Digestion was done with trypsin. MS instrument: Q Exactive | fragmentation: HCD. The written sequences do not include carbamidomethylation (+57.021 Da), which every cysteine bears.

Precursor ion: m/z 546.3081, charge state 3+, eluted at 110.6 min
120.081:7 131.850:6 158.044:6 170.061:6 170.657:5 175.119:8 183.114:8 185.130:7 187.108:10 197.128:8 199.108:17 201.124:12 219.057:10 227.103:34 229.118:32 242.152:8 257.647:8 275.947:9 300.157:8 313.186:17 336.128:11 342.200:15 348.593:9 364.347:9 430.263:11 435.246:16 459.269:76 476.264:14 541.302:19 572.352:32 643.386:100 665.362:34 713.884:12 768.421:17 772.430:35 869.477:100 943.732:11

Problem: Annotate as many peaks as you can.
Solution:
* 175.119 = y1
* 459.269 = y4
* 572.352 = y5
* 643.386 = y6
* 772.430 = y7
* 869.477 = y8
* 435.246 = y8++
* 229.118 = b2
* 342.200 = b3
* 541.302 = b5
* 768.421 = b7
* 201.124 = a2
* 185.130 = internal IA
* 199.108 = internal PE-CO
* 227.103 = internal PE
* 242.152 = internal QL
* 300.157 = internal DIA
* 313.186 = internal IAQ

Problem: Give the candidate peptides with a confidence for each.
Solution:
  IDIAQLNPEALGNIR (prob. 99%)

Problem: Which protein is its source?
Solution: Borealin (Cdca8, Q8BHX3), residues 258 to 272.

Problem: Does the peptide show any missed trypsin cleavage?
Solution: No.

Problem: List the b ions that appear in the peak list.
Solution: b2, b3, b5 and b7.